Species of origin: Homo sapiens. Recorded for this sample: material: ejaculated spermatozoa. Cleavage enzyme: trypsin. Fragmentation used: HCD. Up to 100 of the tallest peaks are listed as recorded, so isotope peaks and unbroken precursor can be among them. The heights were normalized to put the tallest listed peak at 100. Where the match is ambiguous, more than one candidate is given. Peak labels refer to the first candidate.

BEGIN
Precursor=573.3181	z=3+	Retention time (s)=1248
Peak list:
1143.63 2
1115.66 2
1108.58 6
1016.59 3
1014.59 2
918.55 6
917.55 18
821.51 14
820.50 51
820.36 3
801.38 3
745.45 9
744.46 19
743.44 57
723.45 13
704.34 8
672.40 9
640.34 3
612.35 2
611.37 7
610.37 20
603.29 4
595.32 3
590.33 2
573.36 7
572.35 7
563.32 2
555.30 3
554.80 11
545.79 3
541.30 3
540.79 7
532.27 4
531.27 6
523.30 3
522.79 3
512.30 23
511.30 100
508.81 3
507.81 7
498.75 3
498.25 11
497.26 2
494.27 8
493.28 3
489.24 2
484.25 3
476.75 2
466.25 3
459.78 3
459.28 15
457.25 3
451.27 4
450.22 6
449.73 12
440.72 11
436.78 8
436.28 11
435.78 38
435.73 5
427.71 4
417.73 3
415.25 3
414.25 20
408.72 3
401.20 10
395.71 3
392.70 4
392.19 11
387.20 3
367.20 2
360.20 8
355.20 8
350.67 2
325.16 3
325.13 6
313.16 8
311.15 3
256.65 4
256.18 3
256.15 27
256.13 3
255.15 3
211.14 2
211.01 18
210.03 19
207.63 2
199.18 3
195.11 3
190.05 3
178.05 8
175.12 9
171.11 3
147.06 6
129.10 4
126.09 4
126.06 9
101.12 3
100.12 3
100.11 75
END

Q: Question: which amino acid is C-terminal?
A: It is arginine (R).

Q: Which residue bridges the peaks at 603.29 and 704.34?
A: The peaks are 101.05 apart, matching threonine (T) with residue mass 101.05.

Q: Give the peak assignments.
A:
* 175.12 = y1+
* 190.05 = b1+
* 195.11 = internal-PP
* 207.63 = y4++
* 211.14 = internal-PL
* 256.15 = y5++
* 256.65 = y5++ isotope
* 392.19 = b6-H2O++
* 392.70 = b6-H2O++ isotope
* 401.20 = b6++
* 414.25 = y4+
* 415.25 = y4+ isotope
* 440.72 = b7-H2O++
* 449.73 = b7++
* 450.22 = b7++ isotope
* 459.28 = y9++
* 459.78 = y9++ isotope
* 489.24 = b8-H2O++
* 494.27 = y5-NH3+
* 498.25 = b8++
* 498.75 = b8++ isotope
* 507.81 = y10++
* 511.30 = y5+
* 512.30 = y5+ isotope
* 545.79 = b9-H2O++
* 554.80 = b9++
* 555.30 = b9++ isotope
* 595.32 = b10-H2O++
* 603.29 = b4+
* 610.37 = y6+
* 611.37 = y6+ isotope
* 640.34 = b5-CH4SO+
* 704.34 = b5+
* 723.45 = y7+
* 820.50 = y8+
* 821.51 = y8+ isotope
* 917.55 = y9+
* 918.55 = y9+ isotope
* 1108.58 = b9+
* 1115.66 = y11+

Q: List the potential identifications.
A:
* [Acetyl]-M[Oxidation]RKETPPPLVPPAAR (confidence 99%)

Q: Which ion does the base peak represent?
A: The annotation at m/z 511.30 is y5+, which stands for the last 5 residues (PPAAR), charge 1+.

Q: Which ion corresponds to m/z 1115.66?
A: mz=1115.66; ion=y11+; description=the last 11 residues (TPPPLVPPAAR), charge 1+

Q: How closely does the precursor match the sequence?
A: m/z calculated: 573.3188. Resulting error: -1.2 ppm.

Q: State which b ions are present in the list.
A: b1, b4, b5, b6, b7, b8 and b9.